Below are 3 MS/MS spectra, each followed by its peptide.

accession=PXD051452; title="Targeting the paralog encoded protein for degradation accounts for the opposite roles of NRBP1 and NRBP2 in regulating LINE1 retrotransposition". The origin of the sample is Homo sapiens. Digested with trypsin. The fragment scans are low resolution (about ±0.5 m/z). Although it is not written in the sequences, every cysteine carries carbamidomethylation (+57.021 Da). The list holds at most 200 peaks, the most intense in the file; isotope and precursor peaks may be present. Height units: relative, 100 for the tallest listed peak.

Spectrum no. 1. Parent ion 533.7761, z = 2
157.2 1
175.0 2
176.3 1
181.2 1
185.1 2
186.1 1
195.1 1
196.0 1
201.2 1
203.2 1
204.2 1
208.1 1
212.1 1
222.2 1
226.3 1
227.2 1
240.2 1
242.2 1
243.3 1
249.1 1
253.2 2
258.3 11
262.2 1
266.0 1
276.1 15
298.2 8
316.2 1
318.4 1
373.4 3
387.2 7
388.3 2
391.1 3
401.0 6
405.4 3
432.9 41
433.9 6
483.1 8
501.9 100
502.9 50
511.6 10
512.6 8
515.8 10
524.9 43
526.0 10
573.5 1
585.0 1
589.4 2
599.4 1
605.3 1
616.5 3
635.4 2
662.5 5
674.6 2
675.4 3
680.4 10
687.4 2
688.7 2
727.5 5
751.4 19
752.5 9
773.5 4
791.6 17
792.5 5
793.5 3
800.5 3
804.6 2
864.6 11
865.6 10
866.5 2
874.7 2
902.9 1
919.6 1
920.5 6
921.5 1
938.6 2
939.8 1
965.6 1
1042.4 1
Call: TTLAM[Oxidation]KEEK
Est. probability: 0.99
Matched peaks: 185.1 (b2-H2O), 258.3 (y2-H2O or y4-H2O^2), 276.1 (y2), 298.2 (b3-H2O), 405.4 (y3), 432.9 (y7^2), 524.9 (parent-H2O^2), 680.4 (y5), 751.4 (y6), 752.5 (y6+i), 773.5 (b7-H2O), 791.6 (b7), 792.5 (b7+i), 864.6 (y7), 920.5 (b8), 921.5 (b8+i)

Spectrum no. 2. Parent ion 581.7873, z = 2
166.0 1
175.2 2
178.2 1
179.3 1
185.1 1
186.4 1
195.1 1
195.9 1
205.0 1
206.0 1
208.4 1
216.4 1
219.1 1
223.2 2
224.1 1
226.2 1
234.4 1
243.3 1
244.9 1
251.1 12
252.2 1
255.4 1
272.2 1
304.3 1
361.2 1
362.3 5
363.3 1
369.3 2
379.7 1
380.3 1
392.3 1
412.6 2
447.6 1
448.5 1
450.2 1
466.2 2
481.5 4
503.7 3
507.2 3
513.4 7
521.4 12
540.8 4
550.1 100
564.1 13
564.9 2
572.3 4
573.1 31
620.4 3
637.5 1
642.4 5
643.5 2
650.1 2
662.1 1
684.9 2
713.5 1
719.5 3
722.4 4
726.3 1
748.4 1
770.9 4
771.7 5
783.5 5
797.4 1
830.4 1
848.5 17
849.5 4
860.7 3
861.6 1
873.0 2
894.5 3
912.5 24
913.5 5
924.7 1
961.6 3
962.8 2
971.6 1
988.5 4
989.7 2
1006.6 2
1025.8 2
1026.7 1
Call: HLEM[Oxidation]DAFKR
Est. probability: 0.99
Matched peaks: 223.2 (a2), 251.1 (b2), 362.3 (b3-H2O), 363.3 (b3-H2O+i), 513.4 (y8^2), 521.4 (y4), 573.1 (parent-H2O^2), 642.4 (b5), 643.5 (b5+i), 783.5 (y6), 894.5 (y7-H2O), 912.5 (y7), 913.5 (y7+i), 988.5 (b8)

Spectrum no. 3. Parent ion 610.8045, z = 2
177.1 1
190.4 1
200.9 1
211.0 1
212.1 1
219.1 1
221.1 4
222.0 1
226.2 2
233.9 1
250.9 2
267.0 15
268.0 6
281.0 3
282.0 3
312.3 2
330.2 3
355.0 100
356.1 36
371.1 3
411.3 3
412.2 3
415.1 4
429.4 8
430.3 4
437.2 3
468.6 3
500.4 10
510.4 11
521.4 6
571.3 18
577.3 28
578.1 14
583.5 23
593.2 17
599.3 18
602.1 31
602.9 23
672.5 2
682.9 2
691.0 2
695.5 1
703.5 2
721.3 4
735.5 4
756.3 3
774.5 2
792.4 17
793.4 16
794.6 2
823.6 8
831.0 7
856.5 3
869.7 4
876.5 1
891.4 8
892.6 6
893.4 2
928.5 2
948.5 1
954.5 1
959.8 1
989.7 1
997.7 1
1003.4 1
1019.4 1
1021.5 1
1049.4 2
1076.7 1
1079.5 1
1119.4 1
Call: SNKVYEHTSR
Est. probability: 0.99
Matched peaks: 312.3 (b3-H2O), 330.2 (b3), 411.3 (b4-H2O), 429.4 (b4), 500.4 (y4), 510.4 (y8^2), 602.1 (parent-H2O^2), 703.5 (b6-H2O), 721.3 (b6), 774.5 (y6-H2O), 792.4 (y6), 891.4 (y7)